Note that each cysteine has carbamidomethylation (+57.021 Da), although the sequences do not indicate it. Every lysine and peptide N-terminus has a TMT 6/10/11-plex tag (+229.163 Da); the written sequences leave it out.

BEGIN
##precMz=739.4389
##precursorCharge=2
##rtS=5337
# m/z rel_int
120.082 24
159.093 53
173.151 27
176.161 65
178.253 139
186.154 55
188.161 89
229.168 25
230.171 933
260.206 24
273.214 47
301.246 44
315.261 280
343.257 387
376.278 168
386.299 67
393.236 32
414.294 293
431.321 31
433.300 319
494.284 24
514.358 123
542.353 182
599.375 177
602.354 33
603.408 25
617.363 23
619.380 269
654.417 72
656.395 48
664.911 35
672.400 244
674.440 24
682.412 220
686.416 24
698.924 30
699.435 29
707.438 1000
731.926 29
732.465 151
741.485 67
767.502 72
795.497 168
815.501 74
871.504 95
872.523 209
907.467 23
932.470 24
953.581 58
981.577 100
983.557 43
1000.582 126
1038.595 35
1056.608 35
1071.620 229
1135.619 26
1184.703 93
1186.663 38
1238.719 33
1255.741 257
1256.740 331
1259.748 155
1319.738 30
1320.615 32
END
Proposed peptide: LAQGM(ox)LWGK
Probability: 0.99
Next best: none in contention
Modified residues: oxidation on M5
Monoisotopic mass: 1476.8529 Da
Intensity explained: 68%
Bonds covered: 8 of 8
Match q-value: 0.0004
Source protein: Tetratricopeptide repeat protein (Dhaf_3013, B8FYW3)
Organism: Desulfitobacterium hafniense
Measured neutral mass: 1476.863 Da
Stretches of unproven order: none
What each peak is: y1 376.278, y2 433.300, y3 619.380, y4 732.465, y8 1135.619, b1 343.257, b2 414.294, b3 542.353, b4 599.375, y3-NH3 602.354, y5-CH4SO 815.501, y6-CH4SO 872.523, y7-CH4SO 1000.582, y8-CH4SO 1071.620, b5-CH4SO 682.412, b6-CH4SO 795.497, b7-CH4SO 981.577, b8-CH4SO 1038.595, a1 315.261, a2 386.299, a3 514.358, p-CH4SO++ 707.438, imm. W 159.093, tag ion 230.171

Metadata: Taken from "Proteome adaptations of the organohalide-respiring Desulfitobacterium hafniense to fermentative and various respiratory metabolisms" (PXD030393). Material from Desulfitobacterium hafniense DCB-2 was analysed. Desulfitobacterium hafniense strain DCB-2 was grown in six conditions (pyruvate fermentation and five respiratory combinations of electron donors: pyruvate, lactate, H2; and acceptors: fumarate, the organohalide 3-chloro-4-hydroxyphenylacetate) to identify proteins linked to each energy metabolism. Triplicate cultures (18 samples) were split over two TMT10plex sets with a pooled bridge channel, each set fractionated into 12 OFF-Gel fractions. Sample conditions: strain: DCB-2; material: cells; extract: OFF-Gel peptide fraction; fraction: 12. Digestion was done with trypsin. Precursors were fragmented using HCD; instrument: Orbitrap Fusion Lumos.